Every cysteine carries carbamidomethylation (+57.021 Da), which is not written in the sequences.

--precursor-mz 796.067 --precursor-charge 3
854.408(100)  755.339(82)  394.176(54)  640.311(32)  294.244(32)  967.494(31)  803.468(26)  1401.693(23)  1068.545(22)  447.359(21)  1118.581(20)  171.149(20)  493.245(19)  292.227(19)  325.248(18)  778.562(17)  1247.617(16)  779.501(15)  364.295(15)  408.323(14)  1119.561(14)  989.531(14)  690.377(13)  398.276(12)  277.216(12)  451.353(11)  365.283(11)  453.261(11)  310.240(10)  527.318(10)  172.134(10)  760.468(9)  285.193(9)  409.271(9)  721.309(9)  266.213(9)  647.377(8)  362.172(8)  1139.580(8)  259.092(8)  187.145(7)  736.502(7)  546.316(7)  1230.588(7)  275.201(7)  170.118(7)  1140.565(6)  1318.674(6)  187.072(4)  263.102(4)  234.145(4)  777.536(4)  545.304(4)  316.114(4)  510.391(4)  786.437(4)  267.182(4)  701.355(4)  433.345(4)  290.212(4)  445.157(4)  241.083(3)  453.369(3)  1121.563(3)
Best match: [Carbamyl]-KIIEYIGEEEATLVDFVCSK (confident)
PTMs: carbamylation on the N-terminus | Calculated mass: 2385.1774 Da | From protein: RNA-binding protein 25 (RBM25, P49756) | Protein positions: 778-797
What each peak is: GE internal 187.07; y2 234.15; EE-H2O internal 241.08; EE internal 259.09; DF internal 263.10; b2-H2O 267.18; b2 285.19; GEE internal 316.11; VDF internal 362.17; y3 394.18; b3 398.28; GEEE internal 445.16; y4 493.25; b4 527.32; y5 640.31; b5 690.38; b12-H2O 2+ 701.36; y6 755.34; b6-NH3 786.44; b6 803.47; y7 854.41; y8 967.49; b8 989.53; y9 1068.55; b9 1118.58; y10-H2O 1121.56; y10 1139.58; b10-NH3 1230.59; b10 1247.62; b12-H2O 1401.69

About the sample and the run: The biological source of the sample is Homo sapiens. Proteins were cut into peptides with trypsin. Ions fragmented via HCD.